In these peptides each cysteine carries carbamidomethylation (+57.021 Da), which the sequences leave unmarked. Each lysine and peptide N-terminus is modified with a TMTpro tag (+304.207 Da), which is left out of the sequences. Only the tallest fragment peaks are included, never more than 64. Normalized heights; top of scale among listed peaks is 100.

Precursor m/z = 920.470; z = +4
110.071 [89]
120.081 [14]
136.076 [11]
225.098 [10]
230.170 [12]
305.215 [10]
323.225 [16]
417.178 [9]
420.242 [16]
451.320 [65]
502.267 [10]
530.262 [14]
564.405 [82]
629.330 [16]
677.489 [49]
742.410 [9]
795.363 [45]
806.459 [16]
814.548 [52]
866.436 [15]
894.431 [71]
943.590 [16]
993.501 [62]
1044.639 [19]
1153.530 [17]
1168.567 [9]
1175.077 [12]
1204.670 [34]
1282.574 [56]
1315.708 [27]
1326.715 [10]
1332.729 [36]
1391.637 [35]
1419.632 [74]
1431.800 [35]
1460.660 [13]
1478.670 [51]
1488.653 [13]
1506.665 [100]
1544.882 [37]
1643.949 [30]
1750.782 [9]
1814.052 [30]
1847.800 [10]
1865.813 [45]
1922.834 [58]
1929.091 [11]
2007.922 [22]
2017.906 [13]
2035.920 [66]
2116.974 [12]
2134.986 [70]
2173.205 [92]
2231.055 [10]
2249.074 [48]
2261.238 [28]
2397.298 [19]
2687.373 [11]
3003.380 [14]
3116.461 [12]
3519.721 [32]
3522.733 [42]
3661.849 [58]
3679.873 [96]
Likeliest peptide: DGTCGVVCEHSPFDGIVLVQCTEHLLK, 0.99
Elemental formula: C147[13C]14H258N38[15N]4O49S3
Monoisotopic mass: 3677.8501 Da
Share of listed intensity explained: 78%
Bonds covered: 22 of 26
Protein: Choline O-acetyltransferase (Chat, P32738)
Precursor neutral mass: 3677.851 Da
Residues whose order the peaks leave open: G2-G5, P12-F13
Marked peaks: 110.07 Imm-H | 120.08 Imm-F | 225.10 internal HS | 305.22 whole tag | 417.18 internal PFDG | 420.24 b1+ | 451.32 y1+ | 530.26 internal PFDGI | 564.41 y2+ | 629.33 internal PFDGIV | 677.49 y3+ | 795.36 b5+ | 814.55 y4+ | 866.44 a6+ | 894.43 b6+ | 943.59 y5+ | 993.50 b7+ | 1044.64 y6+ | 1153.53 b8+ | 1204.67 y7+ | 1282.57 b9+ | 1315.71 y8-NH3+ | 1332.73 y8+ | 1391.64 a10+ | 1419.63 b10+ | 1431.80 y9+ | 1478.67 a11+ | 1488.65 b11-H2O+ | 1506.67 b11+ | 1544.88 y10+ | 1643.95 y11+ | 1750.78 b13+ | 1814.05 y13+ | 1847.80 b14-H2O+ | 1865.81 b14+ | 1922.83 b15+ | 1929.09 y14+ | 2007.92 a16+ | 2017.91 b16-H2O+ | 2035.92 b16+ | 2116.97 b17-H2O+ | 2134.99 b17+ | 2173.21 y16+ | 2397.30 y18+

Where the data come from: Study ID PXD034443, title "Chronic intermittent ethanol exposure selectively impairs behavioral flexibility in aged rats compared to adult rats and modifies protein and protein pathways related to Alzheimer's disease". The biological source of the sample is Rattus norvegicus. Experimental condition: material: hippocampus; time: young adult (8 weeks old at start); tmt mix: ethanol gavage and water gavage rats; fraction: 1. Peptides were produced with trypsin as the protease. The experiment used Q Exactive HF as its mass spectrometer.